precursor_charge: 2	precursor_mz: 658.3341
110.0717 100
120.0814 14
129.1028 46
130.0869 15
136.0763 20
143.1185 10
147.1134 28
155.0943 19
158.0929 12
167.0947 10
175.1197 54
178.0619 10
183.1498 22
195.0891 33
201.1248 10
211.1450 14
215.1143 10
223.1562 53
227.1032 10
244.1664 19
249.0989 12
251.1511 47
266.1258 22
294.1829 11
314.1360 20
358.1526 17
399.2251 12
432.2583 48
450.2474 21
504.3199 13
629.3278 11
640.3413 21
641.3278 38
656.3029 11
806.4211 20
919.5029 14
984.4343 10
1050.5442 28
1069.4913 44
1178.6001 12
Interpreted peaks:
175.12	y(1) +R
450.25	y(4) +AGF
806.42	y(8)
919.50	y(9) +I
1050.54	y(10) +M
1178.60	y(11) +Q
266.13	b(2) +HQ
158.09	y(1)-NH3
249.10	b(2)-NH3
110.07	immonium H
120.08	immonium F
Matches:
#1 HQMIAVADAGFR [near certain]
Formula: C57H90N18O16S
Explained intensity: 33%
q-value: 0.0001
Measured neutral mass: 1314.654 Da
Residues the ladder does not order: A5-D8, A9-F11

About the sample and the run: The protease here was trypsin. Fragmentation used: HCD.